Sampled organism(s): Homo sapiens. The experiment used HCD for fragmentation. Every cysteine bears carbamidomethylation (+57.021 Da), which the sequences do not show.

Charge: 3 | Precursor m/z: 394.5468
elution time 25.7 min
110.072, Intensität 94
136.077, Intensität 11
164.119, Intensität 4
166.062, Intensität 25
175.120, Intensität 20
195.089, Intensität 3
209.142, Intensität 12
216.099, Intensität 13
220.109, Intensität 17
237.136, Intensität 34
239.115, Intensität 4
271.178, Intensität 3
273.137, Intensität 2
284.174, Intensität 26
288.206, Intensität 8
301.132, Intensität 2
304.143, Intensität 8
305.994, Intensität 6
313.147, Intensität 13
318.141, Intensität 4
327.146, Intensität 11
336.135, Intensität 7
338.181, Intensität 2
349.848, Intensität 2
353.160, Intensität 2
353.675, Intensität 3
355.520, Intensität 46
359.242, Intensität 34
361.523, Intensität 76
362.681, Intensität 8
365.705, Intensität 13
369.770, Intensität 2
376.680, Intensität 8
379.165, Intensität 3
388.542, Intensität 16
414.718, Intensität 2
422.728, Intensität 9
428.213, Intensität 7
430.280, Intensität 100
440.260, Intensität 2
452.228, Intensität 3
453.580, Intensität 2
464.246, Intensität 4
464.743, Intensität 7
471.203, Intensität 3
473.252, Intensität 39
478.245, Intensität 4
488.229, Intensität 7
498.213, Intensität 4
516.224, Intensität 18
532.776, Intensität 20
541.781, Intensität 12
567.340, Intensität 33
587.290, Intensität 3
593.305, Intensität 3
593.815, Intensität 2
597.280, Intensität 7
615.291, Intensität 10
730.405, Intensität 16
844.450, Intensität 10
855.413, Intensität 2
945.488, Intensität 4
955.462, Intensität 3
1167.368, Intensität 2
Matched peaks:
110.072 → immonium H
136.077 → immonium Y
175.120 → y1
209.142 → a2
216.099 → int(TN)
237.136 → b2
239.115 → int(HT)
271.178 → y2-NH3
273.137 → int(YH-CO)
284.174 → y5²⁺
288.206 → y2
301.132 → int(YH)
338.181 → b3
353.160 → int(HTN)
359.242 → y3
361.523 → y9³⁺
365.705 → y6²⁺
376.680 → b6²⁺
379.165 → int(TNY)
388.542 → parent-H2O³⁺
422.728 → y7²⁺
430.280 → y4
452.228 → b4
464.246 → y8-H2O²⁺
464.743 → y8-NH3²⁺
473.252 → y8²⁺
516.224 → int(HTNY)
532.776 → y9-H2O²⁺
541.781 → y9²⁺
567.340 → y5
597.280 → b5-H2O
615.291 → b5
730.405 → y6
844.450 → y7
945.488 → y8
Sequence: VHTNYHAALR
Posterior probability: 0.99
Calculated mass: 1180.6101 Da
Protein match: 4'-phosphopantetheine phosphatase (PANK4, Q9NVE7)
Position in protein: 730-739
Stretches of unproven order: none